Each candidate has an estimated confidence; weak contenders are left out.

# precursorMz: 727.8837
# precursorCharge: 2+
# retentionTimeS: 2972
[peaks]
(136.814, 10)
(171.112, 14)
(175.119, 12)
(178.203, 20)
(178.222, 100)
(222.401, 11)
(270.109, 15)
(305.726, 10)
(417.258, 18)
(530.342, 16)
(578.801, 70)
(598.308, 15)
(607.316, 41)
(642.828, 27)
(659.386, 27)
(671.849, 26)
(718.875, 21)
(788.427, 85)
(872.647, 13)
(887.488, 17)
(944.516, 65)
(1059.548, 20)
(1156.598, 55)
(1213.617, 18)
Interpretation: LGAGPDGVEEIK[GG]R [0.99]
Modified residues: a diglycine remnant of ubiquitin on K12
Elemental formula: C61H103N19O22
Matched intensity: 74%
Cleavages seen: 11 of 12
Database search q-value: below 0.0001
Protein: Ribosomal protein S6 kinase alpha-3 (RPS6KA3, P51812)
Residues: 311-323
Organism: Homo sapiens
Measured neutral mass: 1453.753 Da
Fragment annotation: 171.11 b2, 175.12 y1, 270.11 internal GPD, 417.26 y2, 530.34 y3, 578.80 y9(2+), 598.31 y10-18(2+), 607.32 y10(2+), 642.83 y11(2+), 659.39 y4, 718.88 precursor-18(2+), 788.43 y5, 887.49 y6, 944.52 y7, 1059.55 y8, 1156.60 y9, 1213.62 y10

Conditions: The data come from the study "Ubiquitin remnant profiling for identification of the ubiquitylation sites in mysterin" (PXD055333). Sampled organism(s): Homo sapiens. Enzyme used for proteolysis: trypsin. Spectra were acquired by HCD fragmentation; the instrument was Orbitrap Fusion Lumos.